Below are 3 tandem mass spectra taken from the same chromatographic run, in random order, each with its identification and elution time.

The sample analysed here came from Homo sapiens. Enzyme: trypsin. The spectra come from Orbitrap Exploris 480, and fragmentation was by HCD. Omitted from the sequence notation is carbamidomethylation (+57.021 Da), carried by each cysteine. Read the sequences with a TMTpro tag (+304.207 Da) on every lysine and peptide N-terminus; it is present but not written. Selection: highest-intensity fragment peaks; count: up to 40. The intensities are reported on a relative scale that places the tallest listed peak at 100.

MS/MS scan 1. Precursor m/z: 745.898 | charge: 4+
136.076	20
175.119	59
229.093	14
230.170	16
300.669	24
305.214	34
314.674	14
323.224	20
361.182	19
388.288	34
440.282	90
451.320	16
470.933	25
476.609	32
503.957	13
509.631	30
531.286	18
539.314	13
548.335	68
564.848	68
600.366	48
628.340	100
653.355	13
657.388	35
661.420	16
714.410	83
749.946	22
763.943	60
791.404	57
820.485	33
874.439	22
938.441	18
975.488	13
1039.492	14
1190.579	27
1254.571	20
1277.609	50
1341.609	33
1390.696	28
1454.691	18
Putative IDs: {"KDLYANNVLSGGTTM(ox)YPGIADR": "near certain, 99%"}
Peak assignments:
136.076	20	imm(Y)
175.119	59	y1
229.093	14	int. NN
230.170	16	?
300.669	24	?
305.214	34	cleaved tag
314.674	14	y6++
323.224	20	?
361.182	19	y3
388.288	34	?
440.282	90	?
451.320	16	?
470.933	25	?
476.609	32	?
503.957	13	?
509.631	30	?
531.286	18	y5
539.314	13	?
548.335	68	?
564.848	68	b4++
600.366	48	b5++
628.340	100	y6
653.355	13	?
657.388	35	b6++
661.420	16	?
714.410	83	b7++
749.946	22	?
763.943	60	b8++
791.404	57	y7
820.485	33	b9++
874.439	22	y8-CH4SO
938.441	18	y8
975.488	13	y9-CH4SO
1039.492	14	y9
1190.579	27	y12-CH4SO
1254.571	20	y12
1277.609	50	y13-CH4SO
1341.609	33	y13
1390.696	28	y14-CH4SO
1454.691	18	y14
RT (min): 69.6

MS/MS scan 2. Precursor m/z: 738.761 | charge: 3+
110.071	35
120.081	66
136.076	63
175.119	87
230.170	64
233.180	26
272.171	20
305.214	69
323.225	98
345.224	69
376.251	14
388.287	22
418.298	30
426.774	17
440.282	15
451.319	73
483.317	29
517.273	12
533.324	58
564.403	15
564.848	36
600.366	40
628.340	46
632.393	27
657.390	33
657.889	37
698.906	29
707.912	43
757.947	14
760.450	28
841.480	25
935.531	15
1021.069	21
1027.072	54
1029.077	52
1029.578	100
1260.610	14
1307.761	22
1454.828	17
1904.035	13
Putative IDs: {"LDVQFSGLTKGDAVR": "near certain, 99%"}
Peak assignments:
110.071	35	?
120.081	66	imm(F)
136.076	63	?
175.119	87	y1
230.170	64	?
233.180	26	?
272.171	20	?
305.214	69	cleaved tag
323.225	98	?
345.224	69	y3
376.251	14	?
388.287	22	?
418.298	30	b1
426.774	17	?
440.282	15	?
451.319	73	?
483.317	29	?
517.273	12	y5
533.324	58	b2
564.403	15	?
564.848	36	?
600.366	40	?
628.340	46	?
632.393	27	b3
657.390	33	?
657.889	37	?
698.906	29	?
707.912	43	?
757.947	14	?
760.450	28	b4
841.480	25	y13++
935.531	15	b12++
1021.069	21	?
1027.072	54	?
1029.077	52	?
1029.578	100	?
1260.610	14	?
1307.761	22	y10
1454.828	17	y11
1904.035	13	?
RT (min): 81.1

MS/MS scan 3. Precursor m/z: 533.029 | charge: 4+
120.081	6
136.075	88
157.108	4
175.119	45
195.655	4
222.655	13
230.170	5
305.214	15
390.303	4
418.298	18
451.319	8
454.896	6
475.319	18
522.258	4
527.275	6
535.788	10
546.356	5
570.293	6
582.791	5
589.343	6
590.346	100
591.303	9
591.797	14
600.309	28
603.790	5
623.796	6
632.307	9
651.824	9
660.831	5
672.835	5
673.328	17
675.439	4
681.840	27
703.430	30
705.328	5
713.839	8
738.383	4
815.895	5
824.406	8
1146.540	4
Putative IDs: {"LGDLYEEEM(ox)RELRR": "near certain, 99%"}
Peak assignments:
120.081	6	?
136.075	88	imm(Y)
157.108	4	y1-H2O
175.119	45	y1
195.655	4	?
222.655	13	y3++
230.170	5	?
305.214	15	cleaved tag
390.303	4	a1
418.298	18	b1
451.319	8	?
454.896	6	?
475.319	18	b2
522.258	4	?
527.275	6	?
535.788	10	?
546.356	5	?
570.293	6	?
582.791	5	?
589.343	6	?
590.346	100	b3
591.303	9	?
591.797	14	?
600.309	28	y9-CH4SO++
603.790	5	?
623.796	6	y9-NH3++
632.307	9	y9++
651.824	9	?
660.831	5	?
672.835	5	?
673.328	17	?
675.439	4	a4
681.840	27	y10-CH4SO++
703.430	30	b4
705.328	5	y10-NH3++
713.839	8	y10++
738.383	4	?
815.895	5	?
824.406	8	?
1146.540	4	?
RT (min): 71.0